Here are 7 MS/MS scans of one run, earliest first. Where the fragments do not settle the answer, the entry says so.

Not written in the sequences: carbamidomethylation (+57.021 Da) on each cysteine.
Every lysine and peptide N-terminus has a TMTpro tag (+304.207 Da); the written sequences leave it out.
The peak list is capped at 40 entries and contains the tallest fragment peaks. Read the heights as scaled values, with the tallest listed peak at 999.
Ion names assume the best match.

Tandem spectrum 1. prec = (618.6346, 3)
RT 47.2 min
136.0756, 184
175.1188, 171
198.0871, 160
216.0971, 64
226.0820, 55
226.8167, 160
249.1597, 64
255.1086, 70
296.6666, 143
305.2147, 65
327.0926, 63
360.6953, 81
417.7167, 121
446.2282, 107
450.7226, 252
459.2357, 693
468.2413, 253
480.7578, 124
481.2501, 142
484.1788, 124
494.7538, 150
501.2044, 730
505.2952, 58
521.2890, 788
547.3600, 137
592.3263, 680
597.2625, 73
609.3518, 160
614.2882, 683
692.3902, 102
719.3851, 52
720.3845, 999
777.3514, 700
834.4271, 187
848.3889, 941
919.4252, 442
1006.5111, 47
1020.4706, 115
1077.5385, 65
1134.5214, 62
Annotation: 175.1188 (y_1+), 501.2044 (y_5+), 614.2882 (y_6+), 777.3514 (y_7+), 848.3889 (y_8+), 919.4252 (y_9+), 1020.4706 (y_10+), 1134.5214 (y_11+), 521.2890 (b_2+), 592.3263 (b_3+), 720.3845 (b_4+), 834.4271 (b_5+), 1006.5111 (b_7+), 1077.5385 (b_8+), 484.1788 (y_5-NH3+), 597.2625 (y_6-NH3+), 692.3902 (a_4+), 198.0871 (NT-H2O internal), 216.0971 (NT internal), 327.0926 (GN[-17.0265]GD internal), 136.0756 (Y immonium), 305.2147 (cleaved tag)
Interpretation: TDAQNTAAYIGN[-17.0265]GDR
Assignment confidence: 70%
Other contenders: none of these, probability 30%
Observed mass: 1852.882 Da

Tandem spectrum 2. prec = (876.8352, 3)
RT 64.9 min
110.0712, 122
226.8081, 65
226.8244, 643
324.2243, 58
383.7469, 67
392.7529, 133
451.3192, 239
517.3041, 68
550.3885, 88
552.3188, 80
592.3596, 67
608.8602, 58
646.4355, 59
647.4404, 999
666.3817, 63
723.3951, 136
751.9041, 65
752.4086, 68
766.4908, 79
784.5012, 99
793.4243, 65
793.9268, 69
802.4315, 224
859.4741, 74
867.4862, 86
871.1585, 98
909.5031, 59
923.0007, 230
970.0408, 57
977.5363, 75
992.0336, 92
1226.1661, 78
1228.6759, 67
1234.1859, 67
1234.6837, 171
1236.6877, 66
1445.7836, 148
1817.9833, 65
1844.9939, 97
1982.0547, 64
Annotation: 451.3192 (y_1+), 550.3885 (y_2+), 647.4404 (y_3+), 324.2243 (y_3++), 784.5012 (y_4+), 392.7529 (y_4++), 592.3596 (y_8++), 552.3188 (b_7++), 608.8602 (b_8++), 1445.7836 (b_10+), 723.3951 (b_10++), 751.9041 (b_11++), 802.4315 (b_12++), 1844.9939 (b_14+), 923.0007 (b_14++), 1982.0547 (b_15+), 766.4908 (y_4-H2O+), 793.4243 (b_12-H2O++), 871.1585 (prec-NH3+++), 110.0712 (H immonium), 752.4086 (b_11++ isotope), 793.9268 (b_12-H2O++ isotope)
Interpretation: RNMINVALNN[+0.9840]GTLQHPVK
Assignment confidence: 90%
Other contenders: RNMINVALN[+0.9840]NGTLQHPVK, probability 10%
Modifications: deamidation on N10 | Observed mass: 2627.484 Da | Order taken from the database: R1-A7, N9-N10, L13-Q14

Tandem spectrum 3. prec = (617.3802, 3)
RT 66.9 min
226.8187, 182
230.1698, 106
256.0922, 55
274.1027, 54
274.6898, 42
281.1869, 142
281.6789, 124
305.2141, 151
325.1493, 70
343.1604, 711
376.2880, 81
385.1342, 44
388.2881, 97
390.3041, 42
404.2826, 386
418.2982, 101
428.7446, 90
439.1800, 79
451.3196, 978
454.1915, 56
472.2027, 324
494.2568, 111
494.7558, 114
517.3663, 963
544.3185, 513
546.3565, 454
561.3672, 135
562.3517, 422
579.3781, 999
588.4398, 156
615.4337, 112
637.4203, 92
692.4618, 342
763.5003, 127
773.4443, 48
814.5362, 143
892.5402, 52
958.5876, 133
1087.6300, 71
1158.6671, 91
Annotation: 451.3196 (y_1+), 579.3781 (y_2+), 692.4618 (y_3+), 763.5003 (y_4+), 892.5402 (y_5+), 404.2826 (b_1+), 517.3663 (b_2+), 958.5876 (b_6+), 1087.6300 (b_7+), 1158.6671 (b_8+), 561.3672 (y_2-H2O+), 562.3517 (y_2-NH3+), 281.6789 (y_2-NH3++), 376.2880 (a_1+), 588.4398 (a_3+), 325.1493 (P[+15.9949]TQ-H2O internal), 343.1604 (P[+15.9949]TQ internal), 472.2027 (P[+15.9949]TQE internal), 305.2141 (cleaved tag)
Interpretation: VLVP[+15.9949]TQEAIQK
Assignment confidence: 35%
Other contenders: none of these, probability 65%
Observed mass: 1849.119 Da

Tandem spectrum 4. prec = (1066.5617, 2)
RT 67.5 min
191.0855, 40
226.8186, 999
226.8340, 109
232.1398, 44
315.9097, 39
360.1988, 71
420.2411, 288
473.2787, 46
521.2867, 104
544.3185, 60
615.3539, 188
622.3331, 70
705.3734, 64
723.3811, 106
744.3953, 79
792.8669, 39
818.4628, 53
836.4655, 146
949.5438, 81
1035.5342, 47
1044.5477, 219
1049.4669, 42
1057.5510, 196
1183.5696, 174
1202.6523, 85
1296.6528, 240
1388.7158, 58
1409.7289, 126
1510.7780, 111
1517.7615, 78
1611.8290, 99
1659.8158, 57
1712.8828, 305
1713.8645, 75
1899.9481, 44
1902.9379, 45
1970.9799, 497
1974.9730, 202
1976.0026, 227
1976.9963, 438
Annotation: 232.1398 (y_2+), 360.1988 (y_3+), 473.2787 (y_4+), 544.3185 (y_5+), 615.3539 (y_6+), 744.3953 (y_7+), 1183.5696 (y_12+), 1296.6528 (y_13+), 1409.7289 (y_14+), 705.3734 (y_14++), 1510.7780 (y_15+), 1611.8290 (y_16+), 1712.8828 (y_17+), 420.2411 (b_1+), 521.2867 (b_2+), 622.3331 (b_3+), 723.3811 (b_4+), 836.4655 (b_5+), 949.5438 (b_6+), 1202.6523 (b_9+), 1388.7158 (b_11+), 1517.7615 (b_12+), 1659.8158 (b_14+), 818.4628 (b_5-H2O+), 1057.5510 (prec-H2O++)
Interpretation: DTTTIID[-18.0106]GVGEEAAIQGR
Assignment confidence: 80%
Other contenders: none of these, probability 20%
Observed mass: 2131.109 Da

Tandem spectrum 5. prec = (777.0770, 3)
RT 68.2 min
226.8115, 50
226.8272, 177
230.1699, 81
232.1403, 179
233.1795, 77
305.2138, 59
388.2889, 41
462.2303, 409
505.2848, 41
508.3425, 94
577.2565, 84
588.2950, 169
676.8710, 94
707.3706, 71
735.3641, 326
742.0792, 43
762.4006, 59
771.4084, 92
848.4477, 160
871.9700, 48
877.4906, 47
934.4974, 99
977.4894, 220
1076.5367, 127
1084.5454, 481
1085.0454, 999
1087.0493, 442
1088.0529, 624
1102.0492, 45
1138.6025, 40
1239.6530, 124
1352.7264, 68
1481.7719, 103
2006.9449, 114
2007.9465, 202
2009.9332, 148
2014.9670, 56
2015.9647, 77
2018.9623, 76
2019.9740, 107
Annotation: 232.1403 (y_2+), 462.2303 (y_4+), 577.2565 (y_5+), 505.2848 (y_6++), 1138.6025 (y_7+), 1239.6530 (y_8+), 1352.7264 (y_9+), 676.8710 (y_9++), 1481.7719 (y_10+), 588.2950 (b_3+), 735.3641 (b_4+), 848.4477 (b_5+), 977.4894 (b_6+), 934.4974 (b_11++), 707.3706 (a_4+), 771.4084 (prec-NH3+++), 305.2138 (cleaved tag)
Interpretation: N[-17.0265]GEFIEITEKDTEGR
Assignment confidence: 70%
Other contenders: none of these, probability 30%
Observed mass: 2328.209 Da

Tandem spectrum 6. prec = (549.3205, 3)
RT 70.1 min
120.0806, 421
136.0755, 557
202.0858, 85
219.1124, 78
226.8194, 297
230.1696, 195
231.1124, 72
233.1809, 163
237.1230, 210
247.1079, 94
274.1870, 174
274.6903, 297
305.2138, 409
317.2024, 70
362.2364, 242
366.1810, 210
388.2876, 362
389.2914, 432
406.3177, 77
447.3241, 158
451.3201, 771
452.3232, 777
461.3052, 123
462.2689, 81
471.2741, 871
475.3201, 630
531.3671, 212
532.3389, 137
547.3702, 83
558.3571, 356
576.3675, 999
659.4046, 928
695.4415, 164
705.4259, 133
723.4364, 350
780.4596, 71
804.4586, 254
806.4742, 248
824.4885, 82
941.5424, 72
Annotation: 451.3201 (y_1+), 274.6903 (y_2++), 659.4046 (y_3+), 362.2364 (b_1+), 475.3201 (b_2+), 576.3675 (b_3+), 723.4364 (b_4+), 824.4885 (b_5+), 804.4586 (y_4-H2O+), 558.3571 (b_3-H2O+), 705.4259 (b_4-H2O+), 806.4742 (b_5-H2O+), 447.3241 (a_2+), 695.4415 (a_4+), 120.0806 (F immonium), 136.0755 (Y immonium), 305.2138 (cleaved tag)
Interpretation: GLTFTYE[-18.0106]PK
Assignment confidence: 85%
Other contenders: none of these, probability 15%
Modifications: dehydration on E7 | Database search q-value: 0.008 | Observed mass: 1644.940 Da | Order taken from the database: none

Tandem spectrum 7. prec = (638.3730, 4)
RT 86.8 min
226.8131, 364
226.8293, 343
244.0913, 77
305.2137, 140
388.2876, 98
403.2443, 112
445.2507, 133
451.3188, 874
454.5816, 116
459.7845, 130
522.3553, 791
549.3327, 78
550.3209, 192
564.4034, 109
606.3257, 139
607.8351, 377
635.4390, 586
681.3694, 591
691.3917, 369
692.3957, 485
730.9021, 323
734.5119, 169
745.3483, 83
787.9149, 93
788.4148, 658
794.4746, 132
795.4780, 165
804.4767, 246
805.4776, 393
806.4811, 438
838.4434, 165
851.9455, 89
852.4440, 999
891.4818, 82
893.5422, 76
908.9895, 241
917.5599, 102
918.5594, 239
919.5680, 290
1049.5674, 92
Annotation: 451.3188 (y_1+), 522.3553 (y_2+), 635.4390 (y_3+), 734.5119 (y_4+), 550.3209 (b_4++), 607.8351 (b_5++), 681.3694 (b_6++), 730.9021 (b_7++), 788.4148 (b_8++), 852.4440 (b_9++), 908.9895 (b_10++), 244.0913 (DQ internal), 794.4746 (KDFV internal), 305.2137 (cleaved tag)
Interpretation: W[+3.9949]DGKDFVDQLVLAK
Assignment confidence: 80%
Other contenders: none of these, probability 20%
Observed mass: 2549.463 Da

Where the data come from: Cleaved with trypsin. Mass spectrometer: Orbitrap Fusion Lumos.